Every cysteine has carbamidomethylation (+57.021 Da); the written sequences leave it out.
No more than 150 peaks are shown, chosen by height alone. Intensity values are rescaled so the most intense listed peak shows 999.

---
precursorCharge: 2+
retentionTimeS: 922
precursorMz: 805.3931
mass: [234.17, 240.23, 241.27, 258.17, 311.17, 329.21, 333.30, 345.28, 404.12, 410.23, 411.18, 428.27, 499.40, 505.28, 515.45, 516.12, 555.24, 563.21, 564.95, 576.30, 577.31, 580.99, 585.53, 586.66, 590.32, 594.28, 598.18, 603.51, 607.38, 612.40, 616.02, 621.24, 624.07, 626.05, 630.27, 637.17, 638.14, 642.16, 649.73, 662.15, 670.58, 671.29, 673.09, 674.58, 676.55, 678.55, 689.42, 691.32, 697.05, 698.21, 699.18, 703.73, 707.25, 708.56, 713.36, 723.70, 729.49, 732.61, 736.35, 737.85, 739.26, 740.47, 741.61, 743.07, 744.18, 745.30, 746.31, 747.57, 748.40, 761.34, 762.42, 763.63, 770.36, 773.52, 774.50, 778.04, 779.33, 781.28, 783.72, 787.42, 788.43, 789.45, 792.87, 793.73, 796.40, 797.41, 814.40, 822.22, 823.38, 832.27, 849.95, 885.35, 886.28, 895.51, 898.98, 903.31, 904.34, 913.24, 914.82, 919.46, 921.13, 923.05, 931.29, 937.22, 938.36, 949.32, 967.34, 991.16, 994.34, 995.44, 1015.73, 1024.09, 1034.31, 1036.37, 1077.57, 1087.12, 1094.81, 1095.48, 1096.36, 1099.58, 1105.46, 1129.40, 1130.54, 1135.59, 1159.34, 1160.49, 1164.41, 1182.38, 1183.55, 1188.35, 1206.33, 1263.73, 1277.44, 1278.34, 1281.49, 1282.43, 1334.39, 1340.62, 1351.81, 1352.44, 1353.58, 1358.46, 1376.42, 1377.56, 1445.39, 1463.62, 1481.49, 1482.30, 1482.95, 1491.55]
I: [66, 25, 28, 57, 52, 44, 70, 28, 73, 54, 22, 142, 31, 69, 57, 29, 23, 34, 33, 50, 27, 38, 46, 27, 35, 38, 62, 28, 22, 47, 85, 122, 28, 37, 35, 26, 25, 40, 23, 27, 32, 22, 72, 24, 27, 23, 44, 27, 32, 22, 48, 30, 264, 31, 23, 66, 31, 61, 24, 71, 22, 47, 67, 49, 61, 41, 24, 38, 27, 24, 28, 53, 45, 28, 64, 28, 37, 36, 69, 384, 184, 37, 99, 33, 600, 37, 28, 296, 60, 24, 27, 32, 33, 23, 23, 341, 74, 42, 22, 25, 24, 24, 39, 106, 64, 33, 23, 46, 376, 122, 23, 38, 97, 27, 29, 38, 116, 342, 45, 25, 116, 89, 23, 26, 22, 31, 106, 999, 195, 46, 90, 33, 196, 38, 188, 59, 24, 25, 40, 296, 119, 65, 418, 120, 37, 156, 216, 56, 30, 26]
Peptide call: KEAVSTGDDMATAVSK [0.99]
Mods: none; Error: +3.2 ppm; Share of listed intensity explained: 60%; Cleavages seen: 15 of 15; Organism: Lactiplantibacillus plantarum
Explained peaks:
mz,ion
234.17,y2
404.12,y4
505.28,y5
576.30,y6
707.25,y7
822.22,y8
937.22,y9
994.34,y10
1095.48,y11
1182.38,y12
1281.49,y13
1352.44,y14
1481.49,y15
258.17,b2
329.21,b3
428.27,b4
616.02,b6
903.31,b9
1034.31,b10
1105.46,b11
1206.33,b12
1277.44,b13
1376.42,b14
1463.62,b15
1164.41,y12-H2O
598.18,b6-H2O
885.35,b9-H2O
886.28,b9-NH3
796.40,precursor-H2O²⁺
823.38,y8 iso1
904.34,b9 iso1
938.36,y9 iso1
995.44,y10 iso1
1096.36,y11 iso1
1183.55,y12 iso1
1278.34,b13 iso1
1282.43,y13 iso1
1353.58,y14 iso1
1377.56,b14 iso1
1482.30,y15 iso1

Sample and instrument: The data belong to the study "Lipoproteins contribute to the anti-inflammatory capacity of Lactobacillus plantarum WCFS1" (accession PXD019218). This sample is of Lactiplantibacillus plantarum WCFS1 origin. Sample details: strain: WCFS1; material: culture supernatant proteins; medium: chemically defined medium; extract: TCA precipitation, SDS-PAGE gel slices; genotype: lgt deletion mutant; fraction: gel slice 5. Proteins were proteolysed with trypsin. Setup: LTQ Orbitrap, CID. MS2 resolution: low (0.5 m/z tolerance).